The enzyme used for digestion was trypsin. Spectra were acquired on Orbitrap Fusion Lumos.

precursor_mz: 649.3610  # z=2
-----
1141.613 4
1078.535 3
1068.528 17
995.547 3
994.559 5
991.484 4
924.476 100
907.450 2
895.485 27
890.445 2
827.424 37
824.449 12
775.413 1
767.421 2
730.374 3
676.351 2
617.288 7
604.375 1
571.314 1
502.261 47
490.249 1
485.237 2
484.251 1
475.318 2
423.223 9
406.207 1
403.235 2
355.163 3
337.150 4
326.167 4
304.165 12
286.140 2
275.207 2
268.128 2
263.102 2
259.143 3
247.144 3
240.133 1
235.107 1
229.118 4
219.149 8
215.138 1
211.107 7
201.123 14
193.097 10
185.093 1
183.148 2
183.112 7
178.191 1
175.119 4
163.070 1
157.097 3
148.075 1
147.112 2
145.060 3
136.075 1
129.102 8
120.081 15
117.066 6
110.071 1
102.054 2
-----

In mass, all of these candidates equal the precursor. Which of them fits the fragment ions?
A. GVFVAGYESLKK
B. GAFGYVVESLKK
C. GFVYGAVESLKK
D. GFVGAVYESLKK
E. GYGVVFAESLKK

A, namely GVFVAGYESLKK.

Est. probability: 0.99
Peak identities: 102.054: Imm-E; 120.081: Imm-F; 129.102: a2; 136.075: Imm-Y; 147.112: y1; 157.097: b2; 275.207: y2; 304.165: b3; 403.235: b4; 475.318: y4; 571.314: y10^2; 604.375: y5; 676.351: b7-18; 767.421: y6; 824.449: y7; 895.485: y8; 994.559: y9; 1141.613: y10